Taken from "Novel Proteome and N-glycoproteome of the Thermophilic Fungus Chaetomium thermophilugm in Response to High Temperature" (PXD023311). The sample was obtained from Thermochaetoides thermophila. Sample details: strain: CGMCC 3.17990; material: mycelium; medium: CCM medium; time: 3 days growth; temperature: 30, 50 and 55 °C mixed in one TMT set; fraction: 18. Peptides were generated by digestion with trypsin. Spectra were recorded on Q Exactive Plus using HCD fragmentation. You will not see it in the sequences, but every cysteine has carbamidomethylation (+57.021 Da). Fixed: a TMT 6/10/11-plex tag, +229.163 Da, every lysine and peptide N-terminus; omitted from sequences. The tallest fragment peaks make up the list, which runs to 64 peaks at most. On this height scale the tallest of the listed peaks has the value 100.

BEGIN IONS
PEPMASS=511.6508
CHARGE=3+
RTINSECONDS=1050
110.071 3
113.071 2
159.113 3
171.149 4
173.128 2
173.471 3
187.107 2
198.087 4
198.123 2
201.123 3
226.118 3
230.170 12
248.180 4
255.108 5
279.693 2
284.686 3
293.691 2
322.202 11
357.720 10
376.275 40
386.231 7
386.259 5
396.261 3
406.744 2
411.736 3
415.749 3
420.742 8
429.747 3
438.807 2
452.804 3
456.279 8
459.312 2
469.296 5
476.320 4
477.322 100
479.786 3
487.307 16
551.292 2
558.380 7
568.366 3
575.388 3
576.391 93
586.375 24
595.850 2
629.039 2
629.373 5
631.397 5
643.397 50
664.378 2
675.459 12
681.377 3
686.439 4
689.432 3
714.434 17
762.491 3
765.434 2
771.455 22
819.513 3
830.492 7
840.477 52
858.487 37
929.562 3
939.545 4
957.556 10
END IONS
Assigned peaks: 159.113 = internal SV-CO, 173.128 = internal VT-CO, 187.107 = internal SV, 201.123 = internal VT, 230.170 = whole tag, 279.693 = y3-H2O(2+), 376.275 = y1, 386.259 = b2, 459.312 = a3, 469.296 = b3-H2O, 477.322 = y2, 487.307 = b3, 558.380 = y3-H2O, 568.366 = b4-H2O, 576.391 = y3, 586.375 = b4, 643.397 = b5, 675.459 = y4, 686.439 = a6, 714.434 = b6, 762.491 = y5, 771.455 = b7, 819.513 = y6, 830.492 = a8, 840.477 = b8-H2O, 858.487 = b8, 929.562 = y8-H2O, 939.545 = b9-H2O, 957.556 = b9
Likeliest peptide: GVTVGAGSVVTK (0.99)
Modified residues: only the fixed ones
Chemical formula: C62[13C]8H123N15[15N]2O20
Theoretical neutral mass: 1531.9339 Da
Precursor error: -2.2 ppm
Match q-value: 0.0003
Protein: Acetyltransferase-like protein (CTHT_0049340, G0SB91)
Location: 179-190
Species: Chaetomium thermophilum
Measured neutral mass: 1531.931 Da
Residues whose order the peaks leave open: G1-V2